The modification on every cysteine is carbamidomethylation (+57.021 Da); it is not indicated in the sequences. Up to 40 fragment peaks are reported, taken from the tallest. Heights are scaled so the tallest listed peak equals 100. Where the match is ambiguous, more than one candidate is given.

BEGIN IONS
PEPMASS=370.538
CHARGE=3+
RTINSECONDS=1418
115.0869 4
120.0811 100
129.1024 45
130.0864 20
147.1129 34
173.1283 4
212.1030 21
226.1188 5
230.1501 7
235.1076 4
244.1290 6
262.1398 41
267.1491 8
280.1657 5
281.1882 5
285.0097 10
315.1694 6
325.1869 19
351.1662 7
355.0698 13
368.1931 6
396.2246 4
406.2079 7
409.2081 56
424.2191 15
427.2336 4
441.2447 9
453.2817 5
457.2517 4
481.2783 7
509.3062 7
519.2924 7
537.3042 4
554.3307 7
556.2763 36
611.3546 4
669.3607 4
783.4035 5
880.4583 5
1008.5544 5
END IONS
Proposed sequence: TKPNLFFDK
Est. probability: 99%
Chemical formula: C53H80N12O14
Calculated mass: 1108.5917 Da
Share of listed intensity explained: 78%
Bond coverage: 8 of 8
Taxon: Acanthamoeba castellanii
Precursor neutral mass: 1108.592 Da
Residues whose order the peaks leave open: none
Interpreted peaks: 120.08 is imm(F) | 129.10 is y(1)-H2O | 130.09 is y(1)-NH3 | 147.11 is y(1) | 212.10 is int PN | 230.15 is b(2) | 244.13 is y(2)-H2O | 262.14 is y(2) | 325.19 is int PNL | 409.21 is y(3) | 424.22 is b(4)-NH3 | 441.24 is b(4) | 453.28 is int KPNL | 537.30 is b(5)-NH3 | 554.33 is b(5) | 556.28 is y(4) | 669.36 is y(5) | 783.40 is y(6) | 880.46 is y(7) | 1008.55 is y(8)

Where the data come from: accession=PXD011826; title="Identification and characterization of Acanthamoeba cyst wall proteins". The sample derives from Acanthamoeba castellanii str. Neff. Conditions of this sample: strain: Neff; material: purified mature cyst walls. The peptides result from digestion with trypsin.